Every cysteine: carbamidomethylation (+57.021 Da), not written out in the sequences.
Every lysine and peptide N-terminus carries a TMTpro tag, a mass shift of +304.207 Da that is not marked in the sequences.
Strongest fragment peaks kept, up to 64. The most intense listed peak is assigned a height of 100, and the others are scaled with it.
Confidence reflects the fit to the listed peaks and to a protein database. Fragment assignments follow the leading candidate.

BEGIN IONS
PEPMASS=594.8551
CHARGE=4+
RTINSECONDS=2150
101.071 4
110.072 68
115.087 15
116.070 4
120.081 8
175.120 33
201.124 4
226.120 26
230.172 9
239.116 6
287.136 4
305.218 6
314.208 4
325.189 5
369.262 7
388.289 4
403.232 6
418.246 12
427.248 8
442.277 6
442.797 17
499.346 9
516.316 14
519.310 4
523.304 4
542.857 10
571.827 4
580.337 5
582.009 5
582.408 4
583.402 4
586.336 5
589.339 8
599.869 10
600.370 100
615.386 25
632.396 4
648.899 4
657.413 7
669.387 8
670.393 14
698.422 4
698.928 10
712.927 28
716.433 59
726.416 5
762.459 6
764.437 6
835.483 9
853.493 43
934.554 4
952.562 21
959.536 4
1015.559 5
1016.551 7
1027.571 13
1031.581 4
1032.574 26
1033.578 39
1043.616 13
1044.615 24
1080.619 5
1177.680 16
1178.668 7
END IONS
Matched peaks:
175.120	y1
403.232	y3
516.316	y4
615.386	y5
716.433	y6
853.493	y7
427.248	y7^2
952.562	y8
1080.619	y9
1177.680	y10
589.339	y10^2
369.262	b1^2
442.797	b2^2
542.857	b4^2
600.370	b5^2
648.899	b6^2
712.927	b7^2
762.459	b8^2
287.136	y2-17
698.422	y6-18
835.483	y7-18
418.246	y7-18^2
934.554	y8-18
580.337	y10-18^2
201.124	internal-LS
226.120	internal-PQ
239.116	internal-HT
314.208	internal-TVL
325.189	internal-PQV
101.071	immonium Q
110.072	immonium H
120.081	immonium F
305.218	tag ion
Sequences that fit:
1. KFLSDPQVHTVLVER, probability 99%
Formula: C96[13C]14H180N24[15N]4O29; Matched intensity: 67%; Backbone bonds with an ion: 12 of 14; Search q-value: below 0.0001

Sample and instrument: Material from Mus musculus was analysed. Conditions of this sample: material: medial prefrontal cortex. The enzyme used for digestion was trypsin. Instrument = Orbitrap Fusion Lumos.